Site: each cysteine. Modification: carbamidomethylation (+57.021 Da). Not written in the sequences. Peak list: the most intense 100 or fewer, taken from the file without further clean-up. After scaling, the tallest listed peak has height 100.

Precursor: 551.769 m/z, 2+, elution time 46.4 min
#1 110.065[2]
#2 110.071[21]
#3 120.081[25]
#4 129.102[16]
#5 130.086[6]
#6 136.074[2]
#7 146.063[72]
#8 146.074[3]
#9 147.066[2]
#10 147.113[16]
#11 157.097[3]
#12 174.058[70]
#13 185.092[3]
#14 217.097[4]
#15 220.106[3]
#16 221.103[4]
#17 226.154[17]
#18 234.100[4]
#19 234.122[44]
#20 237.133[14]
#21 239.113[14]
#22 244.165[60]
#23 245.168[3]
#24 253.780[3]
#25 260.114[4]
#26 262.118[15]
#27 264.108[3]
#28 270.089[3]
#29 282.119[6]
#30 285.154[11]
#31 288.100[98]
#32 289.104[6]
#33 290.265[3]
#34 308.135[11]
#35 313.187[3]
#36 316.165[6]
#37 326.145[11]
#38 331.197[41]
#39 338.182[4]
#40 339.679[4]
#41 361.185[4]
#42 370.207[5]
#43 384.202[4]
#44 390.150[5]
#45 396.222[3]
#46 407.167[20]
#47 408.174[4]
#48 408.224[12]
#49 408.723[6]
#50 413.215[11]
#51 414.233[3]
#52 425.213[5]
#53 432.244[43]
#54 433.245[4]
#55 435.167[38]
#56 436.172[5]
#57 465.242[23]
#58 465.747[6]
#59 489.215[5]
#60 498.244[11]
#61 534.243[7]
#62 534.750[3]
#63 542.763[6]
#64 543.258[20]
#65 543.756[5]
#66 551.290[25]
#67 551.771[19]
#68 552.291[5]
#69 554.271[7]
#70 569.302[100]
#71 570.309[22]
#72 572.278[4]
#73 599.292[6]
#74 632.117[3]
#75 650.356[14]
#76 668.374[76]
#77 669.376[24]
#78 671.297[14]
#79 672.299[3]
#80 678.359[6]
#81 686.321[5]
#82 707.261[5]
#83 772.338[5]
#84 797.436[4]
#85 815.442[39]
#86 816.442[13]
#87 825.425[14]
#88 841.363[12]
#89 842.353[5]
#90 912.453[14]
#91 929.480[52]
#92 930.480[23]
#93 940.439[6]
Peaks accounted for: 147.113 y1, 244.165 y2, 331.197 y3, 432.244 y4, 569.302 y5, 285.154 y5²⁺, 668.374 y6, 815.442 y7, 408.224 y7²⁺, 929.480 y8, 465.242 y8²⁺, 174.058 b1, 288.100 b2, 435.167 b3, 534.243 b4, 671.297 b5, 772.338 b6, 129.102 y1-H2O, 130.086 y1-NH3, 226.154 y2-H2O, 313.187 y3-H2O, 414.233 y4-H2O, 650.356 y6-H2O, 797.436 y7-H2O, 912.453 y8-NH3, 270.089 b2-H2O, 841.363 b7-H2O, 842.353 b7-NH3, 146.063 a1, 542.763 prec-H2O²⁺, 543.258 prec-NH3²⁺, 551.771 prec²⁺, 157.097 int(SP-CO), 185.092 int(SP), 221.103 int(HT-H2O), 234.122 int(NF-CO), 237.133 int(VH), 239.113 int(HT), 262.118 int(NF), 308.135 int(HTS-H2O), 326.145 int(HTS), 338.182 int(VHT), 361.185 int(NFV), 384.202 int(FVH), 425.213 int(VHTS), 498.244 int(NFVH), 110.071 Imm-H, 120.081 Imm-F, 147.066 a1 iso1, 245.168 y2 iso1, 289.104 b2 iso1, 408.723 y7²⁺ iso1, 433.245 y4 iso1, 436.172 b3 iso1, 465.747 y8²⁺ iso1, 543.756 prec-NH3²⁺ iso1, 570.309 y5 iso1, 669.376 y6 iso1, 672.299 b5 iso1, 816.442 y7 iso1, 930.480 y8 iso1
Proposed peptides: {"(ac)-MNFVHTSPK": 0.99}
Elemental formula: C49H75N13O14S
Theoretical neutral mass: 1101.5277 Da
Source protein: Interleukin-37 (IL37, Q9NZH6)
Residues: 43-51
Protein's organism: Homo sapiens

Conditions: In terms of species, the sample is from Homo sapiens. Note that fragmentation was by HCD.